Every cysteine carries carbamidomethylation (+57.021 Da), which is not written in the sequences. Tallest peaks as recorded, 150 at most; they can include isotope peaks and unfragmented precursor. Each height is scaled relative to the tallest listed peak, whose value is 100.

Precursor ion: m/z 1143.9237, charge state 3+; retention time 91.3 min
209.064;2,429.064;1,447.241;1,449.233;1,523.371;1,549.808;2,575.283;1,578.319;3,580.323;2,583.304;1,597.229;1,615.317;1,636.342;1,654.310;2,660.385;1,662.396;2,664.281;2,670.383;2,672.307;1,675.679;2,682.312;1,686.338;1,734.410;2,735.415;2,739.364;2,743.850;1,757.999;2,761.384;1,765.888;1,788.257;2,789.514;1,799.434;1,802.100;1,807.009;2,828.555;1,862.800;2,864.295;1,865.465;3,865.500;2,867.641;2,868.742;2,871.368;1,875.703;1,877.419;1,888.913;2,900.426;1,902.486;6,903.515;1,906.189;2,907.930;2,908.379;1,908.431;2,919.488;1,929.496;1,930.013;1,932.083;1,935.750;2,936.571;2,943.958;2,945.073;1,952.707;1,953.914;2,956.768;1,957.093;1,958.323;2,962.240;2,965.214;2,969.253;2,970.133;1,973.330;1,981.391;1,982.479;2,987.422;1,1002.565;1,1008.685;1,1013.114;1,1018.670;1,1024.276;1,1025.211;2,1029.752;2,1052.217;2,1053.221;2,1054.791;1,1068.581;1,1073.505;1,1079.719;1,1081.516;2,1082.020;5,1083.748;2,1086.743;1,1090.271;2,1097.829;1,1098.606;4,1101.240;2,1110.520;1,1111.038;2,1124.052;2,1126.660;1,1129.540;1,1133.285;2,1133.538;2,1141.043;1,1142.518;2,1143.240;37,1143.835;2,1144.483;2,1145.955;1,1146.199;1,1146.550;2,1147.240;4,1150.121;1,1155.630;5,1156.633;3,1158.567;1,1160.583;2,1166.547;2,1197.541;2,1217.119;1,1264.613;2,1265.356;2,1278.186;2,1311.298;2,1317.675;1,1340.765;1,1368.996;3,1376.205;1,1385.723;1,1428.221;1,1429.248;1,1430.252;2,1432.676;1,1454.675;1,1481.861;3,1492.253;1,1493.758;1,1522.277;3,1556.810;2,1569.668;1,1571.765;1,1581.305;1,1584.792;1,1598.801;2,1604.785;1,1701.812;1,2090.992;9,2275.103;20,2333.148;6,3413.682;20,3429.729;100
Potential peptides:
* EFLGQSVDNLHGYLQGGFQAIGPVGGQVLEATK, probability 60%
* something else, probability 40%
Measured neutral mass: 3428.749 Da
Ions assigned: 549.808 is y11 2+, 575.283 is b5, 578.319 is y12 2+, 660.385 is y6, 670.383 is y14 2+, 734.410 is y15 2+, 761.384 is b7, 799.434 is y16-NH3 2+, 902.486 is y9, 1081.516 is b20 2+, 1082.020 is b20 2+ isotope, 1098.606 is y11, 1129.540 is b21-NH3 2+, 1155.630 is y12, 1156.633 is y12 isotope, 1166.547 is b22 2+, 1264.613 is b24 2+, 1376.205 is y27-NH3 2+, 1428.221 is y28 2+, 1492.253 is y29 2+, 1701.812 is b15, 2090.992 is b19, 2275.103 is b21, 3429.729 is prec

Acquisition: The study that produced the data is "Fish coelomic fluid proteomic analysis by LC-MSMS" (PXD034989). Proteins were digested with trypsin. Acquisition instrument: timsTOF Pro.